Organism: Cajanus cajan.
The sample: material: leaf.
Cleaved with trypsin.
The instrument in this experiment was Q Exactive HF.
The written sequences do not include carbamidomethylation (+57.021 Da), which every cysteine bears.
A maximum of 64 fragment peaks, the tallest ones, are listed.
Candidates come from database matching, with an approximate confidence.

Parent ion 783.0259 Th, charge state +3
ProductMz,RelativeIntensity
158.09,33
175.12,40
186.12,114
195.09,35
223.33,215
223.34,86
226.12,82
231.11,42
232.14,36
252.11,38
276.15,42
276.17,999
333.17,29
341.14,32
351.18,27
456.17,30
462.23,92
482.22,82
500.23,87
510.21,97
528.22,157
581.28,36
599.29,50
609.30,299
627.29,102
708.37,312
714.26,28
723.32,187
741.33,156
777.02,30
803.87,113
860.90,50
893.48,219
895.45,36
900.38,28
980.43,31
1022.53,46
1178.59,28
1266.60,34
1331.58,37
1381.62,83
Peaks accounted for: 175.12 is y1 | 276.17 is y2 | 462.23 is y4 | 609.30 is y5 | 708.37 is y6 | 893.48 is y8 | 1022.53 is y9 | 1266.60 is y11 | 1381.62 is y12 | 803.87 is y14²⁺ | 860.90 is y15²⁺ | 528.22 is b4 | 627.29 is b5 | 741.33 is b6 | 158.09 is y1-NH3 | 510.21 is b4-H2O | 723.32 is b6-H2O | 500.23 is a4 | 599.29 is a5 | 777.02 is p-H2O³⁺ | 186.12 is int. GK | 226.12 is int. PQ | 252.11 is int. NH | 341.14 is int. PQD | 351.18 is int. NHV | 456.17 is int. PQDD | 714.26 is int. PQDDEE
Best hit: EFNHVNPQDDEEGKVFADTR
Conf.: almost certain, 99%
Calculated monoisotopic mass: 2346.0513 Da; Mass error: +2.0 ppm; Matched intensity: 82%; Backbone bonds with an ion: 12 of 19; Order taken from the database: E1-H4, P7-Q8, D10-E11, G13-K14, A17-D18